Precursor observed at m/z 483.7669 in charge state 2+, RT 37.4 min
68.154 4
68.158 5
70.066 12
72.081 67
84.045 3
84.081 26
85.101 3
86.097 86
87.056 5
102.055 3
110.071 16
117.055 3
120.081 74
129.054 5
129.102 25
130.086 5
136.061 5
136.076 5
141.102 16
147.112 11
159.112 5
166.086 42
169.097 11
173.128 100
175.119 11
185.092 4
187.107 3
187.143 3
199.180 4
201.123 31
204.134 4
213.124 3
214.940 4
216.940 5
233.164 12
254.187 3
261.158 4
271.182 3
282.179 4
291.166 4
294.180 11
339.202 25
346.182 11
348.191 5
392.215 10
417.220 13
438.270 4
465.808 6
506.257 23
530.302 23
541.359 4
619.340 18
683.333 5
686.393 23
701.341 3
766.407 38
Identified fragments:
y1 +K: 147.112
y2 +G: 204.134
y3 +S: 291.166
y4 +T: 392.215
y5 +N: 506.257
y6 +L: 619.340
y7 +F: 766.407
b2 +SL: 201.123
b3 +F: 348.191
y1-H2O: 129.102
y1-NH3: 130.086
y2-NH3: 187.107
a2: 173.128
internal LF-CO: 233.164
internal LF: 261.158
K-NH3 immonium: 84.081
L/I immonium: 86.097
N immonium: 87.056
F immonium: 120.081
Candidate: SLFLNTSGK - secure, 99%
Modified residues: none
Chemical formula: C43H71N11O14
Precursor mass error: +1.1 ppm
Intensity explained: 56%
Backbone bonds with an ion: 7 of 8
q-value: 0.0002
Protein match: Serine/threonine-protein kinase BCK1/SLK1/SSP31 (BCK1, Q01389)
Organism: Saccharomyces cerevisiae
Order not shown by the fragments: S1-L2

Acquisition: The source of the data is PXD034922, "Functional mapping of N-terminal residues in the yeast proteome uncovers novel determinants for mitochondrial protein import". Species sampled: Saccharomyces cerevisiae. Conditions of this sample: strain: BY4741; material: cells; genotype: NAT3-protein A tagged; treatment: bait Nat3p (NatB); extract: IgG affinity purification of translating ribosomes (sel-TRAP). The protease here was trypsin. MS instrument: Q Exactive | fragmentation: HCD.